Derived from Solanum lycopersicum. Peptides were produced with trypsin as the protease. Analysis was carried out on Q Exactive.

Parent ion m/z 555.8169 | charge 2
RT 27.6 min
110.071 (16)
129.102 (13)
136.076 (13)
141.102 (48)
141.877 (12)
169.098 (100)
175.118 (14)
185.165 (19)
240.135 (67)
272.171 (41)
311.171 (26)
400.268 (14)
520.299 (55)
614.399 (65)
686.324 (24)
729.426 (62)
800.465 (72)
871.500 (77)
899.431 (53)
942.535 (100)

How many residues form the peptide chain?
Length: 11 residues.

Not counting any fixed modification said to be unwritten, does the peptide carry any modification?
No, nothing to report.

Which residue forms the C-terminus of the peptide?
Arginine, symbol R.

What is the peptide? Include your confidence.
APAAADTIKPR (prob. 0.99)

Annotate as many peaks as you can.
141.102  a(2)
169.098  b(2)
175.118  y(1)
240.135  b(3)
272.171  y(2)
311.171  b(4)
400.268  y(3)
520.299  y(10) 2+
614.399  y(5)
729.426  y(6)
800.465  y(7)
871.500  y(8)
942.535  y(9)